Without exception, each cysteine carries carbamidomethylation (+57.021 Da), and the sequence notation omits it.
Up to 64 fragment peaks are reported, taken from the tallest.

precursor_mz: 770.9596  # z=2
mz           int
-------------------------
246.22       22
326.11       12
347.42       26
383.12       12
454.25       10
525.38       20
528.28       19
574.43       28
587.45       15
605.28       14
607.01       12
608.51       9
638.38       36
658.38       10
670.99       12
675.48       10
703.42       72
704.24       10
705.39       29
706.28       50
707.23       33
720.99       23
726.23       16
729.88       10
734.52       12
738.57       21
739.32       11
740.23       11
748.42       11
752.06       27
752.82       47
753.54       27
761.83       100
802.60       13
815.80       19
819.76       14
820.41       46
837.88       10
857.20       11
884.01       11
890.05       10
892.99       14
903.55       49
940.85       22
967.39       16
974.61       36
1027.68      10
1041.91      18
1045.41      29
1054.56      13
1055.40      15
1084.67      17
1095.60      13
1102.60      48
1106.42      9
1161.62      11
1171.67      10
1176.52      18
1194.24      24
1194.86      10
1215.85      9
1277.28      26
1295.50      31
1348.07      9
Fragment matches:
246.22	y2
347.42	y3
574.43	y5
703.42	y6
802.60	y7
903.55	y8
974.61	y9
1045.41	y10
1102.60	y11
1215.85	y12
608.51	y12^2
326.11	b3
638.38	b7
739.32	b8
1194.86	b12
1027.68	y10-18
1084.67	y11-18
761.83	prec-18^2
704.24	y6 M+1
Putative peptide: IVLLGAATVENLTAR 0.99
Monoisotopic mass: 1539.8984 Da; Error: +4.0 ppm; Bonds covered: 10 of 14; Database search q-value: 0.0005; Precursor neutral mass: 1539.905 Da; Stretches of unproven order: I1-L3, N11-L12, A14-R15

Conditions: Species in the dataset: Acetobacterium wieringae and Anaerotignum neopropionicum DSM 3847. Recorded for this sample: strain: Acetobacterium wieringae strain JM + Anaerotignum neopropionicum DSM 3847; material: cell pellet; treatment: carbon monoxide with 20 mM acetate; medium: basal medium with 1 mM formate, 0.1 g/L yeast extract, 20 mM acetate, CO/N2/CO2 (50:30:20) headspace; time: day 15; extract: SDS lysate, in-gel trypsin digest; fraction: gel slice 3. Digestion protease: trypsin. MS instrument: LTQ Orbitrap | fragmentation: CID. The fragment scans are low resolution (about ±0.5 m/z).